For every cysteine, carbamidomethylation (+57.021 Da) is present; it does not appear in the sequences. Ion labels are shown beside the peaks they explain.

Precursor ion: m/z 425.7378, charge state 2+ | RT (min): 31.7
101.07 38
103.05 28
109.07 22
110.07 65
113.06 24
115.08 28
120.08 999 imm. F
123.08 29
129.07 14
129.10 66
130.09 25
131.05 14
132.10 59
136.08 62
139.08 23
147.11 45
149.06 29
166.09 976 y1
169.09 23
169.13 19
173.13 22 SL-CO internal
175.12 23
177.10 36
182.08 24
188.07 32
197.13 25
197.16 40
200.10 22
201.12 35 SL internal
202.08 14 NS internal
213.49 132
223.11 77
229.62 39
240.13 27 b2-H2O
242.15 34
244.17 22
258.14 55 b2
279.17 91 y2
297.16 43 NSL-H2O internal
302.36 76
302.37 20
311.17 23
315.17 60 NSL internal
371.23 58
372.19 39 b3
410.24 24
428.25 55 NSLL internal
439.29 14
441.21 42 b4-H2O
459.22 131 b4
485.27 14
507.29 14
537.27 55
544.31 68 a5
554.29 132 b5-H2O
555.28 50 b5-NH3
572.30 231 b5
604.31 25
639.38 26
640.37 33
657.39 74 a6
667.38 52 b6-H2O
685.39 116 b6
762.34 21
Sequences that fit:
* KENSLLF (highly likely, 95%)
Modified residues: none
Molecular formula: C39H63N9O12
Bonds covered: 5 of 6
Cleavage: one end was not made by the enzyme

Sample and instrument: The sample comes from Legionella pneumophila. Proteins were cut into peptides with trypsin. Fragment spectra were generated by HCD and measured on Q Exactive.